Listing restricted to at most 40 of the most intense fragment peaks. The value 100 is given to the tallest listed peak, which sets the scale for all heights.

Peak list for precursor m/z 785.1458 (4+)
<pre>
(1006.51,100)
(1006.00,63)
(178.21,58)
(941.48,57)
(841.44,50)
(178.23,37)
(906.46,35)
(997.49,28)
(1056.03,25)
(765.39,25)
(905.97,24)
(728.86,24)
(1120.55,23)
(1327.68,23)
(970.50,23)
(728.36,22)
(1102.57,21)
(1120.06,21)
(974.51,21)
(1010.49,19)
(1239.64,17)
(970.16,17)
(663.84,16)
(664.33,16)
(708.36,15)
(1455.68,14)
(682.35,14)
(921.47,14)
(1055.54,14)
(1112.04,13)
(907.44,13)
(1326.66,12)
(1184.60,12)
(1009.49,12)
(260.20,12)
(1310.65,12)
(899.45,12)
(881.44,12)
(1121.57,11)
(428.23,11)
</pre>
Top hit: ETINK[GG]AQEVEAELLESHQEETNQLLK, probability 90%
Chemical formula: C132H217N37O51 | Calculated mass: 3136.5524 Da | Precursor error: +0.5 ppm | Intensity explained: 70% | Backbone bonds with an ion: 12 of 25 | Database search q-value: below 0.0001 | Protein's organism: Homo sapiens | Neutral mass: 3136.554 Da | Residues the ladder does not order: E1-Q7, E19-L24, L25-K26
What each peak is:
260.20: y2
428.23: int(NK[GG]A)
663.84: y11 2+
664.33: b11 2+
682.35: b5-H2O
728.36: y12 2+
728.86: b12 2+
841.44: y14 2+
881.44: b7-H2O
899.45: b7
905.97: y15 2+
906.46: b15 2+
941.48: y16 2+
974.51: y8
997.49: y17-NH3 2+
1006.00: y17 2+
1006.51: y17 2+ 13C
1009.49: b17-H2O 2+
1010.49: b8-H2O
1055.54: y18 2+
1056.03: y18 2+ 13C
1102.57: y9
1120.06: y19 2+
1239.64: y10
1326.66: y11
1455.68: y12

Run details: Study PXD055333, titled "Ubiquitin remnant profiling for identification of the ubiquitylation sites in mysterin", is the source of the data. In terms of species, the sample is from Homo sapiens. Recorded for this sample: strain: HEK293T; material: cells; genotype: mysterin RING finger mutant (H4014N) overexpression; extract: K-ε-GG ubiquitin remnant peptide enrichment. Peptides were generated by digestion with trypsin. For these measurements the instrument was Orbitrap Fusion Lumos and fragmentation was done by HCD.